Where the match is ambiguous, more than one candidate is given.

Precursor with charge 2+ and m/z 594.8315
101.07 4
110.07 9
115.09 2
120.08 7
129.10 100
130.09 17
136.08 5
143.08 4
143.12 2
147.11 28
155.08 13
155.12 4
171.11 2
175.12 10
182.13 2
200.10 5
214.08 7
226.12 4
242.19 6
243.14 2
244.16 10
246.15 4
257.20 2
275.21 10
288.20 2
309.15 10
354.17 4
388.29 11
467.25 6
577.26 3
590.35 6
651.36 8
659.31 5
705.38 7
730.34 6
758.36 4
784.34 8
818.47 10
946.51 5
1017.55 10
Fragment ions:
147.11: y1
275.21: y2
388.29: y3
590.35: y5
705.38: y6
818.47: y7
946.51: y8
1017.55: y9
243.14: b2
129.10: y1-H2O
130.09: y1-NH3
257.20: y2-H2O
226.12: b2-NH3
354.17: b3-NH3
784.34: b7-NH3
101.07: immonium Q
Assignment: [Carbamyl]-KAQLDSDIKK (confidence 0.80) or K[Carbamyl]AQLDSDIKK (confidence 0.05)

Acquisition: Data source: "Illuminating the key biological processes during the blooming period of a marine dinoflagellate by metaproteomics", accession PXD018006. The sample material stems from Prorocentrum donghaiense. Sample details: material: cells (field phytoplankton); setting: coastal sea, dinoflagellate bloom area; extract: tryptic peptides, high-pH reversed-phase fraction. The peptides come from proteins digested with trypsin. The instrument was Q Exactive HF, and the fragmentation method was HCD.